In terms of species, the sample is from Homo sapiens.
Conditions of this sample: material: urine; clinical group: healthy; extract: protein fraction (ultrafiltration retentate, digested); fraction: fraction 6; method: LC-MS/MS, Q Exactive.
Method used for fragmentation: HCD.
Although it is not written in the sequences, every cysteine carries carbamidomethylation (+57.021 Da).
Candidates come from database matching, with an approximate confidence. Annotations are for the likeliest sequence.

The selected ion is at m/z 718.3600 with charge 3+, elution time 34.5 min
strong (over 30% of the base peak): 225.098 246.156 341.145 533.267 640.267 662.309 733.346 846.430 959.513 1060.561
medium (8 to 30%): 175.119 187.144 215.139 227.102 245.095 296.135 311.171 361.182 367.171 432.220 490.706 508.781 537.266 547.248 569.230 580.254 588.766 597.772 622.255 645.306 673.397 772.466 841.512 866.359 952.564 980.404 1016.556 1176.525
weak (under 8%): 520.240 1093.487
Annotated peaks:
y1+ +R	175.119
y2+ +A	246.156
y3+ +D	361.182
y4+ +A	432.220
y5+ +T	533.267
y6+ +E	662.309
y7+ +A	733.346
y8+ +L	846.430
y9+ +L	959.513
y10+ +T	1060.561
b2+ +SH	225.098
b3+ +A	296.135
b4+ +A	367.171
b6+ +SD	569.230
b7+ +A	640.267
b9+ +PE	866.359
b10+ +N	980.404
b10++	490.706
b11+ +L	1093.487
b11++	547.248
b12++ +T	597.772
b7-H2O+	622.255
b12-H2O+	1176.525
b12-H2O++	588.766
b13-H2O++	645.306
internal LT-CO	187.144
internal LT	215.139
internal PE	227.102
internal PEN	341.145
Top hit: SHAASDAPENLTLLAETADAR
How sure: probable, 90%
Modified residues: none
Chemical formula: C89H145N27O35
Explained intensity: 85%
Bonds covered: 17 of 20
Taxon: Homo sapiens
Measured neutral mass: 2152.058 Da